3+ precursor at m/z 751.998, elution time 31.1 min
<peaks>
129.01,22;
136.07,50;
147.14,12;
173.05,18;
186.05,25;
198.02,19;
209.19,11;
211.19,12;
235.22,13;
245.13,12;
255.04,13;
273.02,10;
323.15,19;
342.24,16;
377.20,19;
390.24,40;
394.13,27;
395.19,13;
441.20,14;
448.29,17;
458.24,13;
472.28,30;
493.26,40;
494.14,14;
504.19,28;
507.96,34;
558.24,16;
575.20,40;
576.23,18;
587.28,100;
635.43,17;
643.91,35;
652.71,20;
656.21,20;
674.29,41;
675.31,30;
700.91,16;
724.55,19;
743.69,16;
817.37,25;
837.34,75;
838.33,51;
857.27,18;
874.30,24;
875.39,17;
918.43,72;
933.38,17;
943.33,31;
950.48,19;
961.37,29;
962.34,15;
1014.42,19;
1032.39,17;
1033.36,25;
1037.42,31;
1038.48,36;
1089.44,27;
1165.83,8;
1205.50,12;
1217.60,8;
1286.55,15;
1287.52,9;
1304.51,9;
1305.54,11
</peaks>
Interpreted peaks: 837.34 [y(7)]; 838.33 [y(7) M+1]; 136.07 [Y immonium]; 674.29 [y(6)]; 390.24 [y(3)]; 575.20 [y(5)]; 643.91 [b(14)-H2O^2]; 507.96 [b(11)-H2O^2]; 943.33 [b(10)-H2O]; 1037.42 [y(9)]; 961.37 [b(10)]; 504.19 [y(4)]; 1089.44 [b(12)]; 817.37 [b(8)]; 874.30 [b(9)]; 656.21 [y(6)-H2O]; 652.71 [b(14)^2]; 950.48 [y(8)]; 576.23 [y(5) M+1]; 875.39 [b(9) M+1]; 1032.39 [b(11)]; 558.24 [y(5)-NH3]; 962.34 [b(10) M+1]; 1205.50 [y(11)-NH3]; 1304.51 [b(14)]; 1217.60 [b(13)]
Sequences that fit:
  YEHSGDGAGSAGQSLYVANHAY, probability 0.99
Molecular formula: C97H136N28O35; Calculated monoisotopic mass: 2252.9723 Da; Matched intensity: 47%; Neutral mass: 2252.972 Da

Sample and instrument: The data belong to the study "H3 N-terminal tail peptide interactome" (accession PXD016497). Organism(s): Xenopus laevis. Sample details: material: egg extract; extract: biotinylated H3.3 N-terminal tail peptide pull-down, streptavidin beads. Digestion of the proteins employed trypsin. Spectra were acquired by HCD fragmentation; the instrument was Orbitrap Fusion. Expect fragment mass errors of up to 0.5 m/z.